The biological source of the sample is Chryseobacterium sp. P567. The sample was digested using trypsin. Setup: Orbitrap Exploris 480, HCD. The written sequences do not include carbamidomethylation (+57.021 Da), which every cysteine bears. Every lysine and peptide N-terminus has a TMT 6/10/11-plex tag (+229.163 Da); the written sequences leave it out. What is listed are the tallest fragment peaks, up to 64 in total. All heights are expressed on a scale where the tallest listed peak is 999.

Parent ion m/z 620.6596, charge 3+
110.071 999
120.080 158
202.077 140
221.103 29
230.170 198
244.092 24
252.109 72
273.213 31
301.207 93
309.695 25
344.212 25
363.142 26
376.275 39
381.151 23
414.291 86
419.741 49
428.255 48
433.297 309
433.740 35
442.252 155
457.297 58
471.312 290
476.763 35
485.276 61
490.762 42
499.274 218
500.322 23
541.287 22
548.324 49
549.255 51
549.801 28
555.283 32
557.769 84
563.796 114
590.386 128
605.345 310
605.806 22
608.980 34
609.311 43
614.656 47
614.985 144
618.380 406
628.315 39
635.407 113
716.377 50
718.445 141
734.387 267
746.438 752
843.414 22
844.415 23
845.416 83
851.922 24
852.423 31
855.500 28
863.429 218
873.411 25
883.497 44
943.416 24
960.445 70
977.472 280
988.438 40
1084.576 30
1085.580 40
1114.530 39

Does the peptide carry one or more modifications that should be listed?
No modifications to list.

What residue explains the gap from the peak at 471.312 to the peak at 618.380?
They sit 147.068 apart, and that matches phenylalanine (F) (residue mass 147.068).

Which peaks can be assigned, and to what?
433.297  y2 +KG
548.324  y3 +D
605.345  y4 +G
734.387  y5 +E
863.429  y6 +E
977.472  y7 +N
1114.530  y8 +H
557.769  y8 2+
301.207  b1 +A
414.291  b2 +I
471.312  b3 +G
618.380  b4 +F
746.438  b5 +Q
883.497  b6 +H
442.252  b6 2+
499.274  b7 2+ +N
563.796  b8 2+ +E
628.315  b9 2+ +E
716.377  y5-H2O
845.416  y6-H2O
960.445  y7-NH3
549.255  y8-NH3 2+
433.740  b6-NH3 2+
490.762  b7-NH3 2+
555.283  b8-NH3 2+
273.213  a1
590.386  a4
718.445  a5
855.500  a6
614.656  precursor-H2O 3+
614.985  precursor-NH3 3+
244.092  internal NE
252.109  internal HN
363.142  internal HNE-H2O
381.151  internal HNE
110.071  H immonium
120.080  F immonium
230.170  cleaved tag

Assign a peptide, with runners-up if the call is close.
AIGFQHNEEGDKG 0.99